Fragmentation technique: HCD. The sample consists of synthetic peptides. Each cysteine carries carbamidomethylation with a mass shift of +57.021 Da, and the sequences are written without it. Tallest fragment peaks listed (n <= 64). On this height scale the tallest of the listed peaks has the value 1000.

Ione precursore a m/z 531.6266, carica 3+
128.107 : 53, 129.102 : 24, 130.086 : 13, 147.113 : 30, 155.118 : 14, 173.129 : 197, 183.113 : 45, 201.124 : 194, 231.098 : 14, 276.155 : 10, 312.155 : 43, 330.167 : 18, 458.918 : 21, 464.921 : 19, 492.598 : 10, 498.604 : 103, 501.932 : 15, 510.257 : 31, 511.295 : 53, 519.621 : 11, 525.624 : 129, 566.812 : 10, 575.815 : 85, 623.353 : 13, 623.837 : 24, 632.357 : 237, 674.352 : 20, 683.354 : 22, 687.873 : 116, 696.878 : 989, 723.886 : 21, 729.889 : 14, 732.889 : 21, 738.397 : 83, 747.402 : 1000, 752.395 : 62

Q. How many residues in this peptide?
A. Its length is 13 residues.

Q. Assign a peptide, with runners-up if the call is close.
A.
1. VTELENRLKSFEK | 99%

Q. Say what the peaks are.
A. y1-H2O 129.102, y1-NH3 130.086, y1 147.113, a2 173.129, b2-H2O 183.113, b2 201.124, int. TE 231.098, y2 276.155, b3-H2O 312.155, b3 330.167, y11^3 464.921, y12^3 498.604, y4 510.257, y8^2 511.295, prec-H2O^3 525.624, y9-H2O^2 566.812, y9^2 575.815, y10-H2O^2 623.353, y10^2 632.357, y11-H2O^2 687.873, y11^2 696.878, b12^2 723.886, y12-H2O^2 738.397, y12^2 747.402